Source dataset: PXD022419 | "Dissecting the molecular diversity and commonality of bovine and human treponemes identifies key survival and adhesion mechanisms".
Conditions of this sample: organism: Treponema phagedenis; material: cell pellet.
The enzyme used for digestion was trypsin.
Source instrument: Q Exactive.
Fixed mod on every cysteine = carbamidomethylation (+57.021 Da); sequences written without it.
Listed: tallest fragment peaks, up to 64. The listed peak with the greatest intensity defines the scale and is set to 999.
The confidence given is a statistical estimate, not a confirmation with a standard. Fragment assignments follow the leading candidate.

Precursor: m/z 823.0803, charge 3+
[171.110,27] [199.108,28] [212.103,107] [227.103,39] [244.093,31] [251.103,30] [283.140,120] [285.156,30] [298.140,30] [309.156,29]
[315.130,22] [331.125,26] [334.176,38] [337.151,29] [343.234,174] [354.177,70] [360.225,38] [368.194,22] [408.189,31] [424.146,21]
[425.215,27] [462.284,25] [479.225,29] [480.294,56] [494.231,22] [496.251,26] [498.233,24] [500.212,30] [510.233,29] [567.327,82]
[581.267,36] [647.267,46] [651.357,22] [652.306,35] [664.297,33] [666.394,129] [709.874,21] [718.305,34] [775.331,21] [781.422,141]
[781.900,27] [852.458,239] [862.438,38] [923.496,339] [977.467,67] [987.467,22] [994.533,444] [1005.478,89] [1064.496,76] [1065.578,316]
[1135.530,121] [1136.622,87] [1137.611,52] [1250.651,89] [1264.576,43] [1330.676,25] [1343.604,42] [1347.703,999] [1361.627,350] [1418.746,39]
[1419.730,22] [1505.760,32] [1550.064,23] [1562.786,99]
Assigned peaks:
  212.103 internal PN
  244.093 internal NE
  251.103 internal YS
  283.140 internal APN
  315.130 internal NEA
  331.125 internal SNE
  334.176 b3
  343.234 y3
  354.177 internal APNA
  425.215 internal PNAAA
  462.284 y4-18
  480.294 y4
  496.251 internal PNAAAA
  567.327 y5
  647.267 b6-17
  664.297 b6
  666.394 y6
  709.874 y15^2+
  718.305 b7-17
  775.331 b8-17
  781.422 y7
  781.900 y17^2+
  852.458 y8
  923.496 y9
  994.533 y10
  1065.578 y11
  1250.651 y13
  1330.676 y14-17
  1347.703 y14
  1418.746 y15
  1505.760 y16
  1562.786 y17
Call: GLYSNEAGIGSAPNAAAAADVSHPVK (almost certain)
PTMs: none
Molecular formula: C106H167N31O37
Calculated monoisotopic mass: 2466.2139 Da
Precursor error: +2.1 ppm
From protein: Putative sodium/glutamine symporter GlnT (glnT, A0A0B7GUF9)
Position in protein: 269-294
Neutral mass: 2466.219 Da
Order taken from the database: G1-Y3, S4-E6, A7-I9, N14-A15, P24-K26
Likely co-fragmented peptide: LGNPEASDEEMIAAAK/2 at m/z 823.39, with b3 285.156, y4 360.225, y8 862.438, y9 977.467, y10 1064.496, y11 1135.530, y12 1264.576, y13 1361.627